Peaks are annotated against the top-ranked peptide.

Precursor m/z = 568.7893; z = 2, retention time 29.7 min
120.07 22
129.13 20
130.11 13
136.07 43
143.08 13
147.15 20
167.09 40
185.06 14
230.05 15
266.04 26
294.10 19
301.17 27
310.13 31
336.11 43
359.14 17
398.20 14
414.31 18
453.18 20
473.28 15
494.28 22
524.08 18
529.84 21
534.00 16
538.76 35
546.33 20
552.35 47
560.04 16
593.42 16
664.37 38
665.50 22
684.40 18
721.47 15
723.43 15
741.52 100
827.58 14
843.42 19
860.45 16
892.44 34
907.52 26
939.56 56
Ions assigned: 147.15 = y1; 310.13 = y2; 473.28 = y3; 843.42 = y7; 294.10 = b2; 494.28 = b4; 593.42 = b5; 664.37 = b6; 129.13 = y1-H2O; 167.09 = a1; 266.04 = a2; 560.04 = parent-H2O^2; 136.07 = Imm-Y; 665.50 = b6 iso1
Best hit: H[+57.0215]VEAVAYYK
Estimated confidence: about even
Other contenders: [+57.0215]-HVEAVAYYK, less likely
Same sequence; the site is what is uncertain.

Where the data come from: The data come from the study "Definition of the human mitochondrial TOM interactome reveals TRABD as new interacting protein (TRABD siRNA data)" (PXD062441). The sample was obtained from Homo sapiens. Conditions of this sample: strain: HEK293 Flp-In T-REx; material: whole cell lysate; medium: SILAC DMEM high glucose with 10% dialyzed FBS; time: 72 h after siRNA transfection; silac mix: TRABD siRNA versus non-targeting siRNA. Digestion: trypsin. Instrument and fragmentation method: Orbitrap Ascend, HCD. Low-resolution MS/MS; allow 0.5 m/z on fragment masses.